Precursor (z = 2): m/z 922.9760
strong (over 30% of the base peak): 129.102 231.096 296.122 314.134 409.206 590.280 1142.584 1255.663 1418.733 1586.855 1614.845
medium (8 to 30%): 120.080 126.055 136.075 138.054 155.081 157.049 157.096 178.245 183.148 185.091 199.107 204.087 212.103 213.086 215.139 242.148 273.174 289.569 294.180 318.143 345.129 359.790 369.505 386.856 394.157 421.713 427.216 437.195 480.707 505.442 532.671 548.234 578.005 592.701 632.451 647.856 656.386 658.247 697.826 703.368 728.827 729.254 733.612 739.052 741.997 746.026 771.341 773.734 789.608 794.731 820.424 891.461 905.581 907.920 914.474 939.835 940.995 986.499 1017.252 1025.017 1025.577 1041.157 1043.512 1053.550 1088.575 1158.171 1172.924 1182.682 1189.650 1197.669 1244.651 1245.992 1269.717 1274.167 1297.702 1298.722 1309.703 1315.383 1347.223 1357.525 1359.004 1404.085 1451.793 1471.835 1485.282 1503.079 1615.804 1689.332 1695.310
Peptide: DPTLYIVERPLPGYPD - confident
Mods: none | Formula: C86H129N19O26 | Calculated monoisotopic mass: 1843.9356 Da | Explained intensity: 48% | Source protein: Caveolae-associated protein 1 (CAVIN1, Q6NZI2) | Protein's organism: Homo sapiens | Measured neutral mass: 1843.937 Da
Annotation: Imm-Y at 136.075 | int PG at 155.081 | a2 at 185.091 | int PT at 199.107 | b2 at 213.086 | int TL at 215.139 | y2 at 231.096 | b3-H2O at 296.122 | b3 at 314.134 | int PGY at 318.143 | y3 at 394.157 | b4-H2O at 409.206 | b4 at 427.216 | y5 at 548.234 | b5 at 590.280 | b6 at 703.368 | y8 at 914.474 | y9 at 1043.512 | y10 at 1142.584 | y11 at 1255.663 | a11 at 1269.717 | b11 at 1297.702 | y12 at 1418.733 | b13 at 1451.793 | a14 at 1586.855 | b14 at 1614.845

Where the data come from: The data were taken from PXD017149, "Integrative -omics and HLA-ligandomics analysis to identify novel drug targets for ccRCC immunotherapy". Sample from Homo sapiens. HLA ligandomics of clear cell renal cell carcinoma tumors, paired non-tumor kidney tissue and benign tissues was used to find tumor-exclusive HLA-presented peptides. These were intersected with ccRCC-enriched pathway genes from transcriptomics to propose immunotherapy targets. The sample: material: tumor tissue; clinical group: clear cell renal cell carcinoma; extract: HLA class II peptides (Tü39 and L243 immunoprecipitation). A protease was not used on the sample before the peptides were measured. Spectra were recorded on LTQ Orbitrap using HCD fragmentation.